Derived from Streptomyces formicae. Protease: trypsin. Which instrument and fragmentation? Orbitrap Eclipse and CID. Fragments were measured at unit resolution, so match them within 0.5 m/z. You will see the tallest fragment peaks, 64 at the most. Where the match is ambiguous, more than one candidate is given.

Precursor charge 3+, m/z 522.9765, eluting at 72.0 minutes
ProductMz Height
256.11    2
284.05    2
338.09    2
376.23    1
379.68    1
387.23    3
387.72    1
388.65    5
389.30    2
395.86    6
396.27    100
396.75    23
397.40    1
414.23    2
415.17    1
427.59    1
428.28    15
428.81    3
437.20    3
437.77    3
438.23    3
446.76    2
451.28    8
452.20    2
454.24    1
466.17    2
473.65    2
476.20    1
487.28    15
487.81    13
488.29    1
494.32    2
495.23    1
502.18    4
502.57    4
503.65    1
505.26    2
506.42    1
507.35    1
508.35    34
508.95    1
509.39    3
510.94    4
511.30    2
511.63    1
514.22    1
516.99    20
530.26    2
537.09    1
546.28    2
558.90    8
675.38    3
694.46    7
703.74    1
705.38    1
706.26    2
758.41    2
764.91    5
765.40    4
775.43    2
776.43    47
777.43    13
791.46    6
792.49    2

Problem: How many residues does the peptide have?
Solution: 9 amino acid residues.

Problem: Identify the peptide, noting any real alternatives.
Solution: (+304.21)-AIDATPWGK(+304.21) (confident, 99%)

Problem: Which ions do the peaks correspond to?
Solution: 451.28 y1, 508.35 y2, 694.46 y3, 791.46 y4, 396.27 y4²⁺, 446.76 y5²⁺, 675.38 b4, 776.43 b5, 437.20 b6²⁺, 530.26 b7²⁺, 558.90 b8²⁺, 428.28 b6-H2O²⁺, 516.99 precursor-H2O³⁺, 452.20 y1+i, 777.43 b5+i, 792.49 y4+i

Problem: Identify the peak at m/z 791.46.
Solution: mz=791.46; ion=y4; description=the last 4 residues (PWGK), charge 1+